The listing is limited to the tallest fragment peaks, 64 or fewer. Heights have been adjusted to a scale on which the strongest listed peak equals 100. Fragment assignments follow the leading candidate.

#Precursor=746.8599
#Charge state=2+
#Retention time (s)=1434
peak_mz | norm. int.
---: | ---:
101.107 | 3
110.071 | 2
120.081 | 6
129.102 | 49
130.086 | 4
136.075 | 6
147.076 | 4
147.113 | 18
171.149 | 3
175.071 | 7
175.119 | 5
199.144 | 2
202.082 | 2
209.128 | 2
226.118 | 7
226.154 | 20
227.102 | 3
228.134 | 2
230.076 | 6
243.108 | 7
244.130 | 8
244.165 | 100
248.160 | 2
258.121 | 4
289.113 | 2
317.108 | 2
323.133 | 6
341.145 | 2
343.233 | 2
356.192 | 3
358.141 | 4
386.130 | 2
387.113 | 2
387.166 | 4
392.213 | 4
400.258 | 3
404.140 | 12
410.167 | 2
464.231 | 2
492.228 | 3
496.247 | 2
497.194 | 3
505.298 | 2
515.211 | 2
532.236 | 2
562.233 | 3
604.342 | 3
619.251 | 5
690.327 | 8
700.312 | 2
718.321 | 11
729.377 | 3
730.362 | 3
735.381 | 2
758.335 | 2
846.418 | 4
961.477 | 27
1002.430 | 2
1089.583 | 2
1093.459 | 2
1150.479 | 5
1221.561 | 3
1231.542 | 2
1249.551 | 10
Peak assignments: y1 +K = 147.113; y2 +P = 244.165; y3 +V = 343.233; y4 +G = 400.258; y6 +GF = 604.342; y7 +M = 735.381; y9 +PE = 961.477; y10 +K = 1089.583; b2 +SS = 175.071; b3 +N = 289.113; b4 +D = 404.140; b5 +K = 532.236; b7 +PE = 758.335; b10 +MGF = 1093.459; b11 +G = 1150.479; b12 +V = 1249.551; y1-H2O = 129.102; y1-NH3 = 130.086; y2-H2O = 226.154; y8-H2O = 846.418; b4-H2O = 386.130; b4-NH3 = 387.113; b5-NH3 = 515.211; b12-H2O = 1231.542; a2 = 147.076; a12 = 1221.561; internal SN = 202.082; internal PE = 227.102; internal ND = 230.076; internal DK = 244.130; internal SND = 317.108; internal PEM = 358.141; internal PEMGF = 562.233; internal PEMGFG = 619.251; Imm-K = 101.107; Imm-F = 120.081
Peptide matches:
1. SSNDKPEMGFGVPK: very high
Mods: none; Share of listed intensity explained: 76%; Cleavages seen: 10 of 13; Stretches of unproven order: P6-E7, G9-F10

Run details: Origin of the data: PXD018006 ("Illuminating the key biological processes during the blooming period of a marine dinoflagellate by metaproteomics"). The sample originates from Prorocentrum donghaiense. Digestion enzyme: trypsin. Fragmentation was carried out by HCD, with Q Exactive HF as the instrument.